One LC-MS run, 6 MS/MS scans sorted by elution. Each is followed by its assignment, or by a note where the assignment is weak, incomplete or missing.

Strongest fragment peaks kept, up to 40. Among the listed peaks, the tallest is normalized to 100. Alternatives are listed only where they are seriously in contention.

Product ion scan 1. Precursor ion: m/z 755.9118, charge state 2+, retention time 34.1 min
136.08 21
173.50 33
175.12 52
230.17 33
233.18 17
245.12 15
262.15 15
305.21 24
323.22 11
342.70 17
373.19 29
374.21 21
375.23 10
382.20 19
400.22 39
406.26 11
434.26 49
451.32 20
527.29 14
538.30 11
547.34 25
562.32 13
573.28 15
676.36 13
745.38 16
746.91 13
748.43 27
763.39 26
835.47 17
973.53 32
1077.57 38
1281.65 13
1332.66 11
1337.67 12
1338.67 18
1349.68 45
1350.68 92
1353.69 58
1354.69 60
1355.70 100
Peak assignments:
- 136.08: imm. Y
- 175.12: y1
- 245.12: y2-NH3
- 262.15: y2
- 305.21: tag ion
- 374.21: internal PIY
- 375.23: y3
- 406.26: a1
- 434.26: b1
- 538.30: y4
- 562.32: b2
- 676.36: b3
- 745.38: b4-H2O
- 746.91: p-H2O^2
- 748.43: y6
- 763.39: b4
- 835.47: y7
- 973.53: b6
- 1077.57: y9
Match: [+304.2071]-EQNSPIYISR (prob. 0.99)

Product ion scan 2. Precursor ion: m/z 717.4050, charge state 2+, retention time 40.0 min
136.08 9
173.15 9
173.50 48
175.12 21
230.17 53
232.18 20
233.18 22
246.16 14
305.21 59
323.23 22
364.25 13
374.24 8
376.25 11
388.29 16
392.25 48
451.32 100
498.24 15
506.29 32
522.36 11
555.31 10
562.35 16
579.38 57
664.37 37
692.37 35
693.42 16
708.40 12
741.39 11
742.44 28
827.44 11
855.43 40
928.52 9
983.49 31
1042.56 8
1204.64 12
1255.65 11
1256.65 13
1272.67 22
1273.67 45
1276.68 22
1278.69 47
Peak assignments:
- 136.08: imm. Y
- 305.21: tag ion
- 364.25: a1
- 392.25: b1
- 451.32: y1
- 522.36: y2
- 555.31: b2
- 562.35: y3-NH3
- 579.38: y3
- 693.42: y4
- 708.40: p-H2O^2
- 741.39: b3
- 827.44: a4
- 855.43: b4
- 983.49: b6
- 1042.56: y6
Match: [+304.2071]-SYWNGAK[+304.2071] (prob. 0.85)

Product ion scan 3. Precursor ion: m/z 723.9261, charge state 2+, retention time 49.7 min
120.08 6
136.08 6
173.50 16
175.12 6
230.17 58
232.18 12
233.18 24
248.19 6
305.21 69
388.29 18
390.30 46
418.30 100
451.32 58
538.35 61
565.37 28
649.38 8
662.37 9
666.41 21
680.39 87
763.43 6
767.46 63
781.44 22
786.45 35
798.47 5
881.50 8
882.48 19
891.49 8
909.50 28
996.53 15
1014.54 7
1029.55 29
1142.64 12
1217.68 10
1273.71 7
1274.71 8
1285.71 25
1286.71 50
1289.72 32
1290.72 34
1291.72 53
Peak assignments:
- 120.08: imm. F
- 305.21: tag ion
- 390.30: a1
- 418.30: b1
- 451.32: y1
- 538.35: y2
- 565.37: b2
- 649.38: y3-NH3
- 666.41: y3
- 680.39: b3
- 763.43: b4-H2O
- 767.46: y4
- 781.44: b4
- 881.50: a5
- 882.48: y5
- 891.49: b5-H2O
- 909.50: b5
- 996.53: b6
- 1029.55: y6
Match: [+304.2071]-LFDTQSK[+304.2071] (prob. 0.90)

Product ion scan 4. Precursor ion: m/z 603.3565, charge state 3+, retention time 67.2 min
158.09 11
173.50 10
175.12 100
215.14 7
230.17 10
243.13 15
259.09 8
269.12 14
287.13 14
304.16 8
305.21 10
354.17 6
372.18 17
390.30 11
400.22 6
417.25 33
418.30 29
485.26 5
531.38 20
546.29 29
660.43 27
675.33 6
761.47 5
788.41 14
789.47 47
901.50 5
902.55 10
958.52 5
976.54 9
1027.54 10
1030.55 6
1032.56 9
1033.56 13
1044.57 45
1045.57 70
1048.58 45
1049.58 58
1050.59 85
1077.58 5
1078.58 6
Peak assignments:
- 158.09: y1-NH3
- 175.12: y1
- 305.21: tag ion
- 354.17: internal LEE-H2O
- 372.18: internal LEE
- 390.30: a1
- 418.30: b1
- 531.38: b2
- 660.43: b3
- 761.47: a4
- 789.47: b4
Match: [+304.2071]-ILEEGSFLLDVLR (prob. 0.45)

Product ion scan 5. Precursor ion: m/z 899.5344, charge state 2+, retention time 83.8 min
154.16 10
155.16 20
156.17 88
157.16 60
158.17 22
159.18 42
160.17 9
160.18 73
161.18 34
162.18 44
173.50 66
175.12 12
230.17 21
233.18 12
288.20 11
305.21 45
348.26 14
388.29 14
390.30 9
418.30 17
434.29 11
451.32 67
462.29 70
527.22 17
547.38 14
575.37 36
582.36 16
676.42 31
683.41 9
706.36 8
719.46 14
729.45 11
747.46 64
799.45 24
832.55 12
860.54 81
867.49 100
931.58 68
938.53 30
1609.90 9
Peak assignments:
- 305.21: tag ion
- 434.29: y1-NH3
- 451.32: y1
- 582.36: y2
- 683.41: y3
- 719.46: a4
- 729.45: b4-H2O
- 747.46: b4
- 832.55: a5
- 860.54: b5
- 867.49: y5
- 931.58: b6
- 938.53: y6
Match: [+304.2071]-EIVTLAPSTMK[+304.2071] (prob. 0.85) / [+304.2071]-IEVTLAPSTMK[+304.2071] (prob. 0.05)
The peaks leave doubt about the order of one residue pair.

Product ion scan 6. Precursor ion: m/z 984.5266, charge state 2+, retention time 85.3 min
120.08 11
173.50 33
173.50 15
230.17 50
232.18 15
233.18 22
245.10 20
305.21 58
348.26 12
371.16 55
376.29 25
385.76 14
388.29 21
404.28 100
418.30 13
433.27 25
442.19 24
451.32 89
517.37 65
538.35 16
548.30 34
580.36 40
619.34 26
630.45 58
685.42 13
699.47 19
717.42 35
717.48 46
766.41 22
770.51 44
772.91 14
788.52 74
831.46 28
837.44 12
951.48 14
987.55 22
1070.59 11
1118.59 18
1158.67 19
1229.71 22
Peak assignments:
- 120.08: imm. F
- 305.21: tag ion
- 433.27: b1
- 451.32: y1
- 538.35: y2
- 548.30: b2
- 619.34: b3
- 685.42: y3
- 766.41: b4
- 837.44: b5
- 951.48: b6
Match: [+304.2071]-QDAFANFANFSK[+304.2071] (prob. 0.99)

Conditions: The sample originates from Rattus norvegicus. Sample conditions: material: whole brain. The digestion used trypsin. Which instrument and fragmentation? Orbitrap Fusion and HCD.